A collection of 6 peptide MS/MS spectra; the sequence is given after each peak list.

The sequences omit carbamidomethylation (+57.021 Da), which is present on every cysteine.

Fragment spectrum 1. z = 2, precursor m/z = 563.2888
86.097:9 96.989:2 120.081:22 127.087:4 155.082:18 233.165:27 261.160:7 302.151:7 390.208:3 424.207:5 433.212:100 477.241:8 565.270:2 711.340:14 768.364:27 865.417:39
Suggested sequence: FLPGFSSGASR (near certain, 99%)
Mods: none | Cleavages seen: 5 of 10 | Precursor neutral mass: 1124.563 Da
Fragment matches: {"imm L/I": 86.097, "imm F": 120.081, "internal-PG-28": 127.087, "internal-PG": 155.082, "a2": 233.165, "b2": 261.160, "internal-PGF": 302.151, "y4": 390.208, "y9-18(2+)": 424.207, "y9(2+)": 433.212, "y5": 477.241, "y7": 711.340, "y8": 768.364, "y9": 865.417}

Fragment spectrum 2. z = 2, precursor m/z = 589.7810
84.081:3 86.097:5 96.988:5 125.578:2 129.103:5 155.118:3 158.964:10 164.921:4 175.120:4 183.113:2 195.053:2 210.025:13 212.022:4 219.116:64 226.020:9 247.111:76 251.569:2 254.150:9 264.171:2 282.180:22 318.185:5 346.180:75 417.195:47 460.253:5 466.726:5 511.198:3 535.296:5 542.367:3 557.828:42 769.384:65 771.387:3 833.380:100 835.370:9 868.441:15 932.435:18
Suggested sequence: M(+15.99)VVPM(+15.99)ESPTR (very likely, 90%)
Mods: oxidation on M1 and oxidation on M5 | Cleavages seen: 4 of 9 | Precursor neutral mass: 1177.547 Da
Fragment matches: {"y1": 175.120, "b2-64": 183.113, "a2": 219.116, "b2": 247.111, "b3-64": 282.180, "a3": 318.185, "b3": 346.180, "y7(2+)": 417.195, "y4": 460.253, "y8(2+)": 466.726, "y7-64": 769.384, "y7": 833.380, "y8": 932.435}

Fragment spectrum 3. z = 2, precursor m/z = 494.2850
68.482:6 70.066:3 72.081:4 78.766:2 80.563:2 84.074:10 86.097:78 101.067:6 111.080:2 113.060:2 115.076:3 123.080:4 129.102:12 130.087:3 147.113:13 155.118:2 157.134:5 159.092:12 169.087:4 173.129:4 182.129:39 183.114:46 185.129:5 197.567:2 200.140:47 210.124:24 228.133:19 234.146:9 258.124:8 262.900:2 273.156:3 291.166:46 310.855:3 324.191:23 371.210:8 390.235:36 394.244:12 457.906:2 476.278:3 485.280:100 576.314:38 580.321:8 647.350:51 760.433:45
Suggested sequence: QVLAWVGSK (near certain, 99%)
Mods: none | Cleavages seen: 7 of 8 | Precursor neutral mass: 986.555 Da
Fragment matches: {"imm V": 72.081, "imm L/I": 86.097, "y1-18": 129.102, "y1-17": 130.087, "y1": 147.113, "internal-LA-28": 157.134, "imm W": 159.092, "internal-LA": 185.129, "a2": 200.140, "b2-18": 210.124, "b2": 228.133, "y2": 234.146, "internal-AW": 258.124, "y3-18": 273.156, "y3": 291.166, "b3-17": 324.191, "internal-LAW": 371.210, "y4": 390.235, "b4-18": 394.244, "precursor-18(2+)": 485.280, "y5": 576.314, "b5-18": 580.321, "y6": 647.350, "y7": 760.433}

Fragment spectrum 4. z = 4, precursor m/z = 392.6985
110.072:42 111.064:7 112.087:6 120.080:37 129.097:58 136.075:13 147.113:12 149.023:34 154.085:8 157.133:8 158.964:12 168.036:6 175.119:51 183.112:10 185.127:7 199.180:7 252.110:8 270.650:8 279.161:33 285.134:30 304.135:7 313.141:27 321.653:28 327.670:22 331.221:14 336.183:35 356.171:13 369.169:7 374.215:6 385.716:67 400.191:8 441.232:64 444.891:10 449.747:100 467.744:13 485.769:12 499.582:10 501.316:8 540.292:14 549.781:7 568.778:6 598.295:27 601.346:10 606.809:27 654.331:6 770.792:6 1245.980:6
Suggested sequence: AFHNEAQVNPERR (near certain, 99%)
Mods: none | Cleavages seen: 9 of 12 | Precursor neutral mass: 1566.765 Da
Fragment matches: {"imm H": 110.072, "imm R-17": 112.087, "imm F": 120.080, "y1": 175.119, "internal-HN": 252.110, "y4-17(2+)": 270.650, "y4(2+)": 279.161, "internal-FH": 285.134, "y5-17(2+)": 327.670, "y2": 331.221, "y5(2+)": 336.183, "b3": 356.171, "y6(2+)": 385.716, "y7-17(2+)": 441.232, "y7(2+)": 449.747, "y12(3+)": 499.582, "y4-17": 540.292, "y9(2+)": 549.781, "y10-17(2+)": 598.295, "y10(2+)": 606.809, "y5-17": 654.331}

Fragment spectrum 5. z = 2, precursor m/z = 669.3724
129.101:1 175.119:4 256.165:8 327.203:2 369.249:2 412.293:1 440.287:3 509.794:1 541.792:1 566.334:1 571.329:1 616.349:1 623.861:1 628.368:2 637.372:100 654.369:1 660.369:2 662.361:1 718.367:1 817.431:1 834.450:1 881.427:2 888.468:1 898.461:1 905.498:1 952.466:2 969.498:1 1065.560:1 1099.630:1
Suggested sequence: AAILAYGTM(+15.99)VRR (very likely, 90%)
Mods: oxidation on M9 | Cleavages seen: 5 of 11 | Precursor neutral mass: 1336.730 Da
Fragment matches: {"y1": 175.119, "b3": 256.165, "b4": 369.249, "a5": 412.293, "b5": 440.287, "y9-64(2+)": 509.794, "y9(2+)": 541.792, "precursor-64(2+)": 637.372, "b7": 660.369, "y6-17": 718.367, "y7-17": 881.427, "y7": 898.461, "y8-64": 905.498, "y8-17": 952.466, "y8": 969.498, "y9-17": 1065.560, "b11-64": 1099.630}

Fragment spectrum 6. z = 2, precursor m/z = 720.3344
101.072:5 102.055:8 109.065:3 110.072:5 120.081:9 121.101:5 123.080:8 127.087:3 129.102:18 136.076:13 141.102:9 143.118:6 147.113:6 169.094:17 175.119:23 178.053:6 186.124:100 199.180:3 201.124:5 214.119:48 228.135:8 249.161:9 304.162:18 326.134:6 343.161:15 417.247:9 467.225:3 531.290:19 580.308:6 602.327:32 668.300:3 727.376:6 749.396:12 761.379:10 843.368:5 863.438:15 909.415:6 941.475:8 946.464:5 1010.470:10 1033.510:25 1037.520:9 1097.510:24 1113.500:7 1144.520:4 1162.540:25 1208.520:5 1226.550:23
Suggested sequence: NVESM(+15.99)NFANIER (near certain, 99%)
Mods: oxidation on M5 | Cleavages seen: 10 of 11 | Precursor neutral mass: 1438.654 Da
Fragment matches: {"imm E": 102.055, "imm F": 120.081, "y1": 175.119, "a2": 186.124, "b2": 214.119, "internal-NI": 228.135, "y2": 304.162, "b3-17": 326.134, "b3": 343.161, "y3": 417.247, "y4": 531.290, "y5": 602.327, "y6": 749.396, "y7": 863.438, "y8": 1010.470, "y9-64": 1033.510, "y9": 1097.510, "y10": 1226.550}

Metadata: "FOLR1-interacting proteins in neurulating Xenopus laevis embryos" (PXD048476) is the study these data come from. The biological material was derived from Xenopus laevis. Stage 16 embryo lysates; FOLR1 immunoprecipitation with cross-linked protein G beads; short SDS-PAGE run; in-gel trypsin digestion; nanoLC C18 separation on Q Exactive Plus; top 15 HCD data-dependent acquisition; X! Tandem search. The proteins were cleaved with trypsin.